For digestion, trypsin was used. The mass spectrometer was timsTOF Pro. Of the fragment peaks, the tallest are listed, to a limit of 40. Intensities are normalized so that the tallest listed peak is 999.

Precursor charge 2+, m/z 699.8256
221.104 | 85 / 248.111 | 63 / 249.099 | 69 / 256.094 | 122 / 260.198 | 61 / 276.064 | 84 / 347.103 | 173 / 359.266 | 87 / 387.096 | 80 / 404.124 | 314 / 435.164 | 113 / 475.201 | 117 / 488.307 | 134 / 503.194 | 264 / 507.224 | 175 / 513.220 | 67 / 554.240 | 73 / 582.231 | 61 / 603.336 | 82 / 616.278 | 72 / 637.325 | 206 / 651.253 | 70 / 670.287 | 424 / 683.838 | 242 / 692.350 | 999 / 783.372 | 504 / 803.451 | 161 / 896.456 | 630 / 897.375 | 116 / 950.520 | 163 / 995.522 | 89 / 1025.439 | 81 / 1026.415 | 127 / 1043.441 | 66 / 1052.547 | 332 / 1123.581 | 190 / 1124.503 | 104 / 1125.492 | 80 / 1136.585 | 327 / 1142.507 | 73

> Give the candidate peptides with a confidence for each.
1. DC(cam)AGVILYC(cam)AEK (firm)

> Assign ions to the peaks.
- 276.064: b(2)
- 347.103: b(3)
- 404.124: b(4)
- 475.201: a(5)
- 503.194: b(5)
- 507.224: y(4)
- 616.278: b(6)
- 670.287: y(5)
- 783.372: y(6)
- 896.456: y(7)
- 995.522: y(8)
- 1052.547: y(9)
- 1123.581: y(10)

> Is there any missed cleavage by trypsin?
None were missed.

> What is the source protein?
Isovaleryl-CoA dehydrogenase, mitochondrial (XAT740_LOCUS25314, A0A814YSK1, Adineta ricciae), residues 776 to 787; it is shared, with other genes numbering 10.